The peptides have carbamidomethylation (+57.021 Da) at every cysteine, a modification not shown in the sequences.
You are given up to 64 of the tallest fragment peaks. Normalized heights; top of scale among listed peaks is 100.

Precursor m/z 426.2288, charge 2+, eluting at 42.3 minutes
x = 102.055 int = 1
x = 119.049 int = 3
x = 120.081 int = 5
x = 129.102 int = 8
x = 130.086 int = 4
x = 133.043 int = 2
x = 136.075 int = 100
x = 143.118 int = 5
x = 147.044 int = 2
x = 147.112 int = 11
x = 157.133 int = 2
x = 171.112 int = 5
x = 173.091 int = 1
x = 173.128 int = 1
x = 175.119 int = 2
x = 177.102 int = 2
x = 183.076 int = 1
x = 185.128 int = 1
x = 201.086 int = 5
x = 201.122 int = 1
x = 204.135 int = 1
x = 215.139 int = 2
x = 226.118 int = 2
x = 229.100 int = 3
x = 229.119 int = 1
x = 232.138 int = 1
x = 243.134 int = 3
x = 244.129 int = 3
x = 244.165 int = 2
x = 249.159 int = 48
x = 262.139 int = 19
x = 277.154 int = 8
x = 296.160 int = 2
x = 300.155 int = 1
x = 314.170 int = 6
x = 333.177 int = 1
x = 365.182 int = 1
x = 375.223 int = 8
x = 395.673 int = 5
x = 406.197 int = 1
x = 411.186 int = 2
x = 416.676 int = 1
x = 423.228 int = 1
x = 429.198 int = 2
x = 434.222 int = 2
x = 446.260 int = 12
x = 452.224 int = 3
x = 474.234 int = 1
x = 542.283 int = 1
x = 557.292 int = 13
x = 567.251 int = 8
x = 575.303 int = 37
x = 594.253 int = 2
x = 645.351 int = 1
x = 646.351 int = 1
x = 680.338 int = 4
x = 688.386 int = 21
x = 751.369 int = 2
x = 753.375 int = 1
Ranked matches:
* YLEALDK: 99%
Elemental formula: C39H62N8O13; Mass error: -0.7 ppm; Bonds covered: 6 of 6; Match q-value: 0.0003; Source protein: CTLH domain-containing protein (AXG93_392s1340, A0A176WRY7); Precursor neutral mass: 850.443 Da
Annotation:
x = 102.055 int = 1 label = imm. E
x = 119.049 int = 3 label = unassigned
x = 120.081 int = 5 label = unassigned
x = 129.102 int = 8 label = y1-H2O
x = 130.086 int = 4 label = y1-NH3
x = 133.043 int = 2 label = unassigned
x = 136.075 int = 100 label = imm. Y
x = 143.118 int = 5 label = unassigned
x = 147.044 int = 2 label = unassigned
x = 147.112 int = 11 label = y1
x = 157.133 int = 2 label = AL-CO internal
x = 171.112 int = 5 label = unassigned
x = 173.091 int = 1 label = EA-CO internal
x = 173.128 int = 1 label = unassigned
x = 175.119 int = 2 label = unassigned
x = 177.102 int = 2 label = unassigned
x = 183.076 int = 1 label = EA-H2O internal
x = 185.128 int = 1 label = AL internal
x = 201.086 int = 5 label = EA internal
x = 201.122 int = 1 label = LD-CO internal
x = 204.135 int = 1 label = unassigned
x = 215.139 int = 2 label = LE-CO internal
x = 226.118 int = 2 label = unassigned
x = 229.100 int = 3 label = unassigned
x = 229.119 int = 1 label = LD internal
x = 232.138 int = 1 label = unassigned
x = 243.134 int = 3 label = LE internal
x = 244.129 int = 3 label = y2-H2O
x = 244.165 int = 2 label = unassigned
x = 249.159 int = 48 label = a2
x = 262.139 int = 19 label = y2
x = 277.154 int = 8 label = b2
x = 296.160 int = 2 label = LEA-H2O internal
x = 300.155 int = 1 label = ALD internal
x = 314.170 int = 6 label = LEA internal
x = 333.177 int = 1 label = unassigned
x = 365.182 int = 1 label = unassigned
x = 375.223 int = 8 label = y3
x = 395.673 int = 5 label = unassigned
x = 406.197 int = 1 label = b3
x = 411.186 int = 2 label = unassigned
x = 416.676 int = 1 label = unassigned
x = 423.228 int = 1 label = unassigned
x = 429.198 int = 2 label = EALD internal
x = 434.222 int = 2 label = unassigned
x = 446.260 int = 12 label = y4
x = 452.224 int = 3 label = unassigned
x = 474.234 int = 1 label = unassigned
x = 542.283 int = 1 label = unassigned
x = 557.292 int = 13 label = y5-H2O
x = 567.251 int = 8 label = unassigned
x = 575.303 int = 37 label = y5
x = 594.253 int = 2 label = unassigned
x = 645.351 int = 1 label = unassigned
x = 646.351 int = 1 label = unassigned
x = 680.338 int = 4 label = unassigned
x = 688.386 int = 21 label = y6
x = 751.369 int = 2 label = unassigned
x = 753.375 int = 1 label = unassigned

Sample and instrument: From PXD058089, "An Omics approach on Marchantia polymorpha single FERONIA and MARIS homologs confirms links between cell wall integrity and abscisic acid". Species sampled: Marchantia polymorpha. Conditions of this sample: run type: fraction series; material: thallus with rhizoids; pooled conditions: Tak-1, Tak-2, Mpfer-1, Mpmri-1; extract: strong cation exchange fractionation; fraction: SCX fraction 5. Proteolysis: trypsin. Fragmentation: HCD; instrument: Q Exactive Plus.